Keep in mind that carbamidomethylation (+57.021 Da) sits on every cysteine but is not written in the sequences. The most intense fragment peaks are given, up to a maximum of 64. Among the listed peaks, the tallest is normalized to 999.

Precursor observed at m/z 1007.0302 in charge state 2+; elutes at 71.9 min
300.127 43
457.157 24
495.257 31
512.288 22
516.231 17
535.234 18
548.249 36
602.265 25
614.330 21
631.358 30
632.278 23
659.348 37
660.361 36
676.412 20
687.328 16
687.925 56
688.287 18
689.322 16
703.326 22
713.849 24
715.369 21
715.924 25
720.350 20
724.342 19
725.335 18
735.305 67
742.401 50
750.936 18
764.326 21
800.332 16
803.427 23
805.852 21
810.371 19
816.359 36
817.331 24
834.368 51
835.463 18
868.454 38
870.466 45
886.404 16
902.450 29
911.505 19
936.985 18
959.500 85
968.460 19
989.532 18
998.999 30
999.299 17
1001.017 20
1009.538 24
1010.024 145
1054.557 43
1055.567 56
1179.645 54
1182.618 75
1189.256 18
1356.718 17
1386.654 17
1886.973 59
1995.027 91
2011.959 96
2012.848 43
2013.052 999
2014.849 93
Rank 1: IVGQNFTAGAGSAYSMVIVK
Reliability: 0.90
Not ruled out: none
Precursor mass error: +2.9 ppm
Explained intensity: 45%
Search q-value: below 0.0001
Assigned peaks:
m/z 495.26: b5-NH3
m/z 512.29: b5
m/z 631.36: a6
m/z 659.35: b6
m/z 676.41: y6
m/z 742.40: b7-H2O
m/z 959.50: b10
m/z 1054.56: y10
m/z 1055.57: y10+i
m/z 1182.62: y12
m/z 2013.05: precursor

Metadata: Sampled organism(s): Flavobacterium johnsoniae. The sample: medium: CYE medium. Peptides were generated by digestion with trypsin. The instrument was timsTOF Pro.